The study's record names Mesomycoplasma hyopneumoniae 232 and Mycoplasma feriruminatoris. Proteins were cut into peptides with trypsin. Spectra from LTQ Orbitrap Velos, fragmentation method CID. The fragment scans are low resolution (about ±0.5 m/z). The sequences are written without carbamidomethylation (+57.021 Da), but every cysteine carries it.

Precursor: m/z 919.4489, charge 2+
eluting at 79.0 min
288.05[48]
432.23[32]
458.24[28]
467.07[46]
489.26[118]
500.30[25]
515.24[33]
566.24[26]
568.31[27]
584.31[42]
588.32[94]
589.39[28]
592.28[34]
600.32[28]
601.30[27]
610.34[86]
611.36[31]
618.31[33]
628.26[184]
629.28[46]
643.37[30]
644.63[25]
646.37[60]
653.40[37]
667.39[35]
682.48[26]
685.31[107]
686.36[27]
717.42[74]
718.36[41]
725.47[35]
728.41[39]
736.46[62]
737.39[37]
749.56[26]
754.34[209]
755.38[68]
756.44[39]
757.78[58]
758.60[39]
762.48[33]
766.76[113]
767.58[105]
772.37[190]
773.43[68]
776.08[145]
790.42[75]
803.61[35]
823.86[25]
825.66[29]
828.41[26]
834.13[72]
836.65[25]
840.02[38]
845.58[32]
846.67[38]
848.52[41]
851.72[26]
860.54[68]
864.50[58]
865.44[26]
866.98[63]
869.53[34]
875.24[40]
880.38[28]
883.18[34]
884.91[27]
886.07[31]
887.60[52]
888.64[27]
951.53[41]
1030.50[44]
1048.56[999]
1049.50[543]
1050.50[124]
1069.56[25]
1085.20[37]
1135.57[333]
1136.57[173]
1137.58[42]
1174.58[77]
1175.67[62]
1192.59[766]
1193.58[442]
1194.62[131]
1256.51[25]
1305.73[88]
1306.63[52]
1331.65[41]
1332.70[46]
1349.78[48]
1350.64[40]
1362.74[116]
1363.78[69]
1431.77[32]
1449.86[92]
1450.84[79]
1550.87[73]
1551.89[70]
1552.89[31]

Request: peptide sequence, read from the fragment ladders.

Charge 2+ and m/z 919.4489 put the neutral mass of the precursor at 1836.883 Da.

The y ions, taken from the C-terminus, build up from water plus a proton (19.018):
y ion 432.23: +413.21 = a gap of unknown composition
y ion 489.26: +57.03 = G
y ion 588.32: +99.06 = V
y ion 717.42: +129.10 = E
y ion 864.50: +147.08 = F
y ion 951.53: +87.03 = S
y ion 1048.56: +97.03 = P
y ion 1135.57: +87.01 = S
y ion 1192.59: +57.02 = G
y ion 1305.73: +113.14 = L/I
y ion 1362.74: +57.01 = G
y ion 1449.86: +87.12 = S
y ion 1550.87: +101.01 = T
From the final y ion to the whole peptide (MH+): 287.02 = tentatively M + R, or T + W, order unknown

b ladder, read from the N-terminal end, beginning with a proton (1.007):
b ion 646.37: +645.36 = a gap of unknown composition
b ion 790.42: +144.05 = tentatively G + S, order unknown
b ion 887.60: +97.18 = P
b ion 1349.78: +462.18 = a gap of unknown composition

So far the sequence reads <gap 287.02>TSGLGSPSFEVG<gap 413.21>, with masses in place of the unread parts. Read L as L or I.

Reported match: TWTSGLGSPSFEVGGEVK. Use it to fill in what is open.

Gap 287.02 -> TW (287.127)
Gap 413.21 -> GEVK (413.227)
The whole peptide comes to 1836.889 Da, against 1836.883 measured.

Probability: 99%
Peaks accounted for: 432.23 -> y4 | 489.26 -> y5 | 588.32 -> y6 | 717.42 -> y7 | 864.50 -> y8 | 951.53 -> y9 | 1048.56 -> y10 | 1135.57 -> y11 | 1192.59 -> y12 | 1305.73 -> y13 | 653.40 -> y13^2+ | 1362.74 -> y14 | 1449.86 -> y15 | 1550.87 -> y16 | 776.08 -> y16^2+ | 646.37 -> b6 | 790.42 -> b8 | 887.60 -> b9 | 1349.78 -> b13 | 1030.50 -> y10-18 | 1174.58 -> y12-18 | 1431.77 -> y15-18 | 458.24 -> b4-18 | 515.24 -> b5-18 | 628.26 -> b6-18 | 685.31 -> b7-18 | 772.37 -> b8-18 | 1331.65 -> b13-18 | 618.31 -> a6 | 762.48 -> a8 | 589.39 -> y6 isotope | 629.28 -> b6-18 isotope | 718.36 -> y7 isotope | 865.44 -> y8 isotope | 888.64 -> b9 isotope | 1049.50 -> y10 isotope | 1136.57 -> y11 isotope | 1193.58 -> y12 isotope | 1306.63 -> y13 isotope | 1350.64 -> b13 isotope | 1363.78 -> y14 isotope | 1450.84 -> y15 isotope | 1551.89 -> y16 isotope